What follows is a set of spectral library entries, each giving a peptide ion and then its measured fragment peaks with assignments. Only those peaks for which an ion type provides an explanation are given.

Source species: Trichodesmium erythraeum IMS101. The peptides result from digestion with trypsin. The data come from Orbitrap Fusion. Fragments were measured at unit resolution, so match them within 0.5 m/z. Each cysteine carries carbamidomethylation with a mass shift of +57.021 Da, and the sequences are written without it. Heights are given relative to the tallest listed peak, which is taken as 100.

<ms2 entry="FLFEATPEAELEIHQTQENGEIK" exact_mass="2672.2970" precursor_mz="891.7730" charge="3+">
<mz>147.05 233.17 243.07 260.17 261.19 408.19 446.22 560.26 689.30 770.38 817.42 918.43 983.44 983.91 1029.46 1033.98 1046.46 1047.42 1183.54 1184.50 1296.59 1425.62</mz>
<intensity>11 100 11 16 66 17 12 19 16 19 13 33 64 38 17 18 45 25 59 46 16 11</intensity>
<ann>"y1" "a2" "b2-H2O or y2-NH3" "y2" "b2" "b3" "y4" "y5" "y6" "y13 2+" "y7" "y8" "y17 2+" "b17-H2O 2+" "y9-NH3" "y18 2+" "y9" "y9 isotope" "y10" "y10 isotope" "y11" "y12"</ann>
</ms2>
Match probability: 0.99